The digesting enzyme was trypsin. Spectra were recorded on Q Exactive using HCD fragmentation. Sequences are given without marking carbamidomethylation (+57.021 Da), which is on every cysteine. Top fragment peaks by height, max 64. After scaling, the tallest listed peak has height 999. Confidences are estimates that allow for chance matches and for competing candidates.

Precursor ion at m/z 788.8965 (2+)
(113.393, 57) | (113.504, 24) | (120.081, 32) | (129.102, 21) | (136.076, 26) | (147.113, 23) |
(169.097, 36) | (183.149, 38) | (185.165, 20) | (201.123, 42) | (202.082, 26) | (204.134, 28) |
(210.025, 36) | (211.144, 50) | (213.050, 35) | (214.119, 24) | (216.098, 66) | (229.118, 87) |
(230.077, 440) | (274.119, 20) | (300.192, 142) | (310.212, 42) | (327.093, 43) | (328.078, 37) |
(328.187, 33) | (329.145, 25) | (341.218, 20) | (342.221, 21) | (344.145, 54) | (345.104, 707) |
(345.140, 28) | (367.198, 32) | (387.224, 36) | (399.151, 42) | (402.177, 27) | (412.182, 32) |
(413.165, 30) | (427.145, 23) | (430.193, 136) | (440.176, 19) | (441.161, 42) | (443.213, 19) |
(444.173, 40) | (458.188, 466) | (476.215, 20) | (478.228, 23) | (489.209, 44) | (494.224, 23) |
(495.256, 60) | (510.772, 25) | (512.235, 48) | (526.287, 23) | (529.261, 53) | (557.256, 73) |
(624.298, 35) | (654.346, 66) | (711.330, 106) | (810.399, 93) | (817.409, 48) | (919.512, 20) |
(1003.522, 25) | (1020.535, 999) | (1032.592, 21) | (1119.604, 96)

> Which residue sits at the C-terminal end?
It is lysine (K).

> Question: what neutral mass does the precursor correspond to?
With 1.00728 as the proton mass, (m/z − 1.00728) × 2 = 1575.778 Da.

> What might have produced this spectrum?
NDDLVPIVSEQYGK
How sure: very high

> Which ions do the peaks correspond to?
y1 147.113, y2 204.134, y3 367.198, y4 495.256, y5 624.298, y6 711.330, y7 810.399, y9 1020.535, y9^2 510.772, y10 1119.604, b2 230.077, b3 345.104, b4 458.188, b5 557.256, y1-H2O 129.102, y4-NH3 478.228, b2-NH3 213.050, b3-H2O 327.093, b3-NH3 328.078, b4-H2O 440.176, b4-NH3 441.161, a2 202.082, a4 430.193, a5 529.261, int. PI-CO 183.149, int. DL-CO 201.123, int. PI 211.144, int. DL 229.118, int. IVS 300.192, int. LVP 310.212, int. DLV 328.187, int. DDL 344.145, int. SEQ 345.140, int. DDLV 443.213, int. PIVSE 526.287, int. PIVSEQ 654.346, Y immonium 136.076

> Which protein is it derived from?
Transferrin-like domain-containing protein (PLOB_00008571, A0ABN8NAB6), residues 81 to 94.